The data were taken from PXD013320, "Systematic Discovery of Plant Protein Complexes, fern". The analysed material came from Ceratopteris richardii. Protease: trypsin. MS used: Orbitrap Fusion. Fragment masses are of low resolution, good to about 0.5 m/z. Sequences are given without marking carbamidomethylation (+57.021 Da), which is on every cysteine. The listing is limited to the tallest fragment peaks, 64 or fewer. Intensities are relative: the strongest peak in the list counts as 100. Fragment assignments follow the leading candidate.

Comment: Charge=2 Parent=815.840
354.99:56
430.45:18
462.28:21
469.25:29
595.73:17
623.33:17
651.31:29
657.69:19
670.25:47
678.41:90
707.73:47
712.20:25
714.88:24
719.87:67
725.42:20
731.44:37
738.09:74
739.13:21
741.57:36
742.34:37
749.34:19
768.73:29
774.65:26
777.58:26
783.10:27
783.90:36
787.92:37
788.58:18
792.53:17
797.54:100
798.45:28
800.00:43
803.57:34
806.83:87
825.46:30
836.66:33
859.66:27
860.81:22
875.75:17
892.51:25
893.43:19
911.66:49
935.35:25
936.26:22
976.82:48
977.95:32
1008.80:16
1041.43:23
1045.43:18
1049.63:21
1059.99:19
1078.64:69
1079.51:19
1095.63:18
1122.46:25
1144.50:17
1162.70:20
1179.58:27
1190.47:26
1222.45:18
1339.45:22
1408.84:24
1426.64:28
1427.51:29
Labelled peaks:
y4	462.28
y6 +SE	678.41
y7 +V	777.58
y8 +D	892.51
y9 +W	1078.64
y10 +T	1179.58
y11 +C	1339.45
y11^2	670.25
y12 +S	1426.64
b8-H2O	935.35
parent-H2O^2	806.83
y9+i	1079.51
y12+i	1427.51
Proposed peptides:
1. GM[Oxidation]SCTWDVSETVDK (confidence 0.98)
Elemental formula: C66H103N17O27S2
Calculated monoisotopic mass: 1629.6651 Da
Share of listed intensity explained: 25%
Cleavages seen: 8 of 13
Species: Ceratopteris richardii